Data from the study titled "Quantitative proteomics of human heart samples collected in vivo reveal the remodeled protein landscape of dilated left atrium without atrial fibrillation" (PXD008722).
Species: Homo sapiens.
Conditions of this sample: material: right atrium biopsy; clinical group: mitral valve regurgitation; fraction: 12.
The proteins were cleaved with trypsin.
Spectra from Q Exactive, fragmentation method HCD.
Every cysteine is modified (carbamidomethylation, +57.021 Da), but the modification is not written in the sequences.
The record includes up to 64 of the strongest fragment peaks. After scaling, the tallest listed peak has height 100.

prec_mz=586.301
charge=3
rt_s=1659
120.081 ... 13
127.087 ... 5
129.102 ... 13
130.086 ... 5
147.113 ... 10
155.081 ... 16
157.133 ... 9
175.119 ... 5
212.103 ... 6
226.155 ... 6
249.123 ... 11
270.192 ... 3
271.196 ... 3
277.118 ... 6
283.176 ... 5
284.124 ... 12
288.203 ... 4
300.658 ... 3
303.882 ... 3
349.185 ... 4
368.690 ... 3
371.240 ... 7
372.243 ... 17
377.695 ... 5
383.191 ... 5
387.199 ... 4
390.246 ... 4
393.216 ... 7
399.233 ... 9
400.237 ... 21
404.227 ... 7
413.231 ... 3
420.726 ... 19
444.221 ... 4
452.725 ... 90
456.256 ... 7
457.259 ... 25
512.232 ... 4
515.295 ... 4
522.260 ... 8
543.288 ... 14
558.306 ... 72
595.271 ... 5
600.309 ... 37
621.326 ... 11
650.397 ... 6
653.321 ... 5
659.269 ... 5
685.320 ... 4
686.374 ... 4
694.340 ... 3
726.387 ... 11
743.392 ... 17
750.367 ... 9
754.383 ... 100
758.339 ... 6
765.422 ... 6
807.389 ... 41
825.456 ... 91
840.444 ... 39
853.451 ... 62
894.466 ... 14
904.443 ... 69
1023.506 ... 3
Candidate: RTEGVGPGVPGEVEM[Oxidation]VK
Reliability: very strong, 99%
Theoretical neutral mass: 1755.8825 Da | Intensity explained: 72% | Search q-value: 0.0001 | Protein: Mitogen-activated protein kinase 3 (MAPK3, P27361) | Location: 16-32 | Species: Homo sapiens | Order not fixed by the main ion series: R1-E3, M15-V16
Fragment ions: 127.087 [internal GP-CO]; 129.102 [y1-H2O]; 130.086 [y1-NH3]; 147.113 [y1]; 155.081 [internal GP]; 212.103 [internal GPG]; 284.124 [internal PGE]; 300.658 [b6 2+]; 349.185 [b7 2+]; 368.690 [b8-H2O 2+]; 377.695 [b8 2+]; 383.191 [internal VPGE]; 387.199 [b3]; 393.216 [y3]; 420.726 [y8-CH4SO 2+]; 444.221 [b4]; 452.725 [y8 2+]; 512.232 [internal PGEVE]; 515.295 [a5]; 522.260 [y4]; 543.288 [b5]; 600.309 [b6]; 621.326 [y5]; 659.269 [internal PGEVEM[Oxidation]]; 686.374 [y6-CH4SO]; 726.387 [a8]; 743.392 [y7-CH4SO]; 750.367 [y6]; 754.383 [b8]; 807.389 [y7]; 825.456 [a9]; 840.444 [y8-CH4SO]; 853.451 [b9]; 904.443 [y8]